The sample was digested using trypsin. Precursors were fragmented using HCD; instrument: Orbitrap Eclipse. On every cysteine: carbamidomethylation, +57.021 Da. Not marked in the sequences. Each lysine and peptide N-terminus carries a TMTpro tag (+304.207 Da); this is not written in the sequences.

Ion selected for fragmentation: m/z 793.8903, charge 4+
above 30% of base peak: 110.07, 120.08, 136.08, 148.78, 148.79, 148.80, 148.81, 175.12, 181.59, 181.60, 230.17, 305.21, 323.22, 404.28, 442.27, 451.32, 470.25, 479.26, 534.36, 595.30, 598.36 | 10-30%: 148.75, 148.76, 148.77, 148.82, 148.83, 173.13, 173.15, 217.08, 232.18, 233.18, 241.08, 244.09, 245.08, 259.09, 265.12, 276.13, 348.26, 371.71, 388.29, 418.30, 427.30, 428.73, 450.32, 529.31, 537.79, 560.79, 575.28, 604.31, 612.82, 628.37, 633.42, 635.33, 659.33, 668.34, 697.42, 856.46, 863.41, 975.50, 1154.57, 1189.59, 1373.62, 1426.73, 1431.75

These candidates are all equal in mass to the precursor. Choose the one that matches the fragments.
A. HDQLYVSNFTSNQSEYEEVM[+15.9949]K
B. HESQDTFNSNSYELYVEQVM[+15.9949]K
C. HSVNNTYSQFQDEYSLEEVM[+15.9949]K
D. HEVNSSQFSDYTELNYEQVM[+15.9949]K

Answer: C, HSVNNTYSQFQDEYSLEEVM[+15.9949]K.

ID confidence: very high, 99%
Explained peaks:
- 451.32: y1
- 470.25: b6-H2O++
- 136.08: Imm-Y
- 305.21: tag ion
- 534.36: y2-CH4SO
- 110.07: Imm-H
- 595.30: b8-H2O++
- 598.36: y2
- 479.26: b6++
- 442.27: b1
- 120.08: Imm-F
- 428.73: b5++
- 371.71: b4++
- 863.41: b12++
- 628.37: b3
- 668.34: b9++
- 529.31: b2
- 697.42: y3
- 560.79: b7++
- 856.46: b5
- 604.31: b8++
- 633.42: y3-CH4SO
- 659.33: b9-H2O++
- 1189.59: b8-H2O